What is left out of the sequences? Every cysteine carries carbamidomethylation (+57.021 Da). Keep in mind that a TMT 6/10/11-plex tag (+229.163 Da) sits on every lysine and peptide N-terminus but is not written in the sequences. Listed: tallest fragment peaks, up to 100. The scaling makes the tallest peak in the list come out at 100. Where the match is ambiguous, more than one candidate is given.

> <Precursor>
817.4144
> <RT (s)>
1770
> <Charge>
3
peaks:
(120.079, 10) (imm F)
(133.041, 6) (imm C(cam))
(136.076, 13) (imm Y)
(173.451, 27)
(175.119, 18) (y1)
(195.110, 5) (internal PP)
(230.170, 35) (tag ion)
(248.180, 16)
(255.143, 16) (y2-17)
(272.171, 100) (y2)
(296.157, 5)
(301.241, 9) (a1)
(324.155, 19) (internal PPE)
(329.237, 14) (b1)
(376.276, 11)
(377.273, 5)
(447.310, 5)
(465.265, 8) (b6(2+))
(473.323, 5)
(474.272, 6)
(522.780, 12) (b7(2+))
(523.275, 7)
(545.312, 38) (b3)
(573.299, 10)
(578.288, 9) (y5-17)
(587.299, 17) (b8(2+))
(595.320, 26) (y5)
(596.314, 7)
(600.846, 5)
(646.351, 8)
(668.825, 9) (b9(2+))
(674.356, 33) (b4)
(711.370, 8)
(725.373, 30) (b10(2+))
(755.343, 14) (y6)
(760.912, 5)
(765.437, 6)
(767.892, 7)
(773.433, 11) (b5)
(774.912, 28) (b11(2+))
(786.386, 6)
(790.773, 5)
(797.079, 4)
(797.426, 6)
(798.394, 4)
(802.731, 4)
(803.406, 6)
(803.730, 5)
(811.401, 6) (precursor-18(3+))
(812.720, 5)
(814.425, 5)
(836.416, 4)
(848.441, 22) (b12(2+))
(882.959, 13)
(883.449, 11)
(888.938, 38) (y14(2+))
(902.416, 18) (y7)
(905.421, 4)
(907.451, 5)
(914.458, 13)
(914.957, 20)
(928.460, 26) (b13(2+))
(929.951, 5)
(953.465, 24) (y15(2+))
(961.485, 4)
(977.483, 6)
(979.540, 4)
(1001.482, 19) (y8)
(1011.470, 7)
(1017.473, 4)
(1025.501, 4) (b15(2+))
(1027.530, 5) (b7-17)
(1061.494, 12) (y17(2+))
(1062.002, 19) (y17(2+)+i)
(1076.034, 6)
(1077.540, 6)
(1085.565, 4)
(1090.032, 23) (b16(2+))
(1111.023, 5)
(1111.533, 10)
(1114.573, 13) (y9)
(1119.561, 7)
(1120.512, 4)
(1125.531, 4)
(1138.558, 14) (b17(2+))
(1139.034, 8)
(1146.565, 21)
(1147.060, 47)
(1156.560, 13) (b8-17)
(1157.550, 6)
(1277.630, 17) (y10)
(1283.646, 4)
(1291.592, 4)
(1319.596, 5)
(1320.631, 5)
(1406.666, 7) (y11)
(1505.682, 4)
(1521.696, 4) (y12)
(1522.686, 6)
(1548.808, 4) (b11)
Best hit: VTDEVRDEYLVFCPPEPR (confidence 0.99)
PTMs: only the fixed ones
Theoretical neutral mass: 2449.2151 Da
Precursor error: +2.6 ppm
Share of listed intensity explained: 63%
Order not fixed by the main ion series: T2-D3

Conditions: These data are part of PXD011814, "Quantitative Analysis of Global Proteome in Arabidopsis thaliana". The material is from Arabidopsis thaliana. Digestion protease: trypsin. Acquired on Q Exactive with HCD.